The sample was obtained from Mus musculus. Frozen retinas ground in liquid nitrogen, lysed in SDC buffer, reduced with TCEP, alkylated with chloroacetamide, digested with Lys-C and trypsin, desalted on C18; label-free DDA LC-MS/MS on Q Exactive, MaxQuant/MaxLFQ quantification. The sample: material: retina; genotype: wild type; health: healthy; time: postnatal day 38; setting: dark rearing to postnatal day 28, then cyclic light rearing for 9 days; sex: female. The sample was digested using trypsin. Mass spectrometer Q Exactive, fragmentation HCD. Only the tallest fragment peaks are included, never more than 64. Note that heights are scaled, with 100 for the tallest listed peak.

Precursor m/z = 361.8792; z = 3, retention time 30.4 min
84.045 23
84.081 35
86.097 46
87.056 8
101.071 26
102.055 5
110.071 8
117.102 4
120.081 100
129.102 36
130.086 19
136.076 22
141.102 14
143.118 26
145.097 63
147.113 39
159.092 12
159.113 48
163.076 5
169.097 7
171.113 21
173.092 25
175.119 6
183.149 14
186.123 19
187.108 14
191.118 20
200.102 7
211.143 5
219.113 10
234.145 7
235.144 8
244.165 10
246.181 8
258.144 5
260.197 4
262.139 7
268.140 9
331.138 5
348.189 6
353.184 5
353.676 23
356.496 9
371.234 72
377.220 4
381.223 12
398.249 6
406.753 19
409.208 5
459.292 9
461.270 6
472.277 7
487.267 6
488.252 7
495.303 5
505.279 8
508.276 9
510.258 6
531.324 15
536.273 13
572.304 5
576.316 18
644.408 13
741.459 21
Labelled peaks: immonium L/I (86.097) | y1 (147.113) | y1-H2O (129.102) | immonium K-NH3 (84.081) | a1 (101.071) | immonium Q-NH3 (84.045) | b3-NH3^2 (191.118) | y1-NH3 (130.086) | b3-NH3 (381.223) | b2-NH3 (268.140) | immonium N (87.056) | y2 (234.145) | y3 (348.189) | y4 (461.270) | b3 (398.249) | y5-NH3 (572.304) | b4 (495.303)
Possible identities:
- QRLPQLNSK: secure, 99%
Modified residues: none
Formula: C46H82N16O14
Theoretical neutral mass: 1082.6196 Da
Mass error: -3.6 ppm
Share of listed intensity explained: 29%
Organism: Mus musculus
Stretches of unproven order: Q1-L3